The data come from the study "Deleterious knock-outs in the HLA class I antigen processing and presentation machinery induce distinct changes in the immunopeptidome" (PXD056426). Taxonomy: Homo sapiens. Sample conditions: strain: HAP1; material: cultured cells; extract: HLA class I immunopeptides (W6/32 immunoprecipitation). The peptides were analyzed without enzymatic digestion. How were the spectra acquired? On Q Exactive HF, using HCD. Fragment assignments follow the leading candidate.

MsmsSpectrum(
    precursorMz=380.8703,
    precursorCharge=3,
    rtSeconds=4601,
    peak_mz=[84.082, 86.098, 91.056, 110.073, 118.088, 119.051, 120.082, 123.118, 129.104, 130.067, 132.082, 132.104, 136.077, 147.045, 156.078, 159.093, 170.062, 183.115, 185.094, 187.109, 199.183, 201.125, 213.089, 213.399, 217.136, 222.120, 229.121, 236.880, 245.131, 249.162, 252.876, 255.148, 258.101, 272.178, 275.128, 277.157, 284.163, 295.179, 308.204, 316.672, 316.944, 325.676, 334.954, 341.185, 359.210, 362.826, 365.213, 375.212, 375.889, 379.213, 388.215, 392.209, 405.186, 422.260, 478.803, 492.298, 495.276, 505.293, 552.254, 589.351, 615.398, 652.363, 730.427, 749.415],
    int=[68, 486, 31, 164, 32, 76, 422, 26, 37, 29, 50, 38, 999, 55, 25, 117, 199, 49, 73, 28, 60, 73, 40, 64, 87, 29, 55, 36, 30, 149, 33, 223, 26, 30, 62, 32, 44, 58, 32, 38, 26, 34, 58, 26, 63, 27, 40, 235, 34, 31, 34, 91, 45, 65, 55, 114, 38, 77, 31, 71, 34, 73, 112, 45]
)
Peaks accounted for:
118.088 y1
255.148 y2
392.209 y3
505.293 y4
652.363 y5
375.212 y6(2+)
277.157 b2
249.162 a2
185.094 internal DP-CO
201.125 internal LD-CO
213.089 internal DP
217.136 internal PF-CO
229.121 internal LD
245.131 internal PF
275.128 internal HH
388.215 internal LHH
495.276 internal PFLH
86.098 immonium L/I
110.073 immonium H
120.082 immonium F
136.077 immonium Y
Peptide call: YLDPFLHHV
Probability correct: 0.99
Other possibilities: nothing close
Chemical formula: C56H77N13O13 | Monoisotopic mass: 1139.5764 Da | Share of listed intensity explained: 61% | Bonds covered: 7 of 8 | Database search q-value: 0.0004 | Source protein: Scm-like with four MBT domains protein 1 (SFMBT1, Q9UHJ3) | Position in protein: 211-219 | Organism: Homo sapiens | Measured neutral mass: 1139.589 Da | Residues whose order the peaks leave open: Y1-L2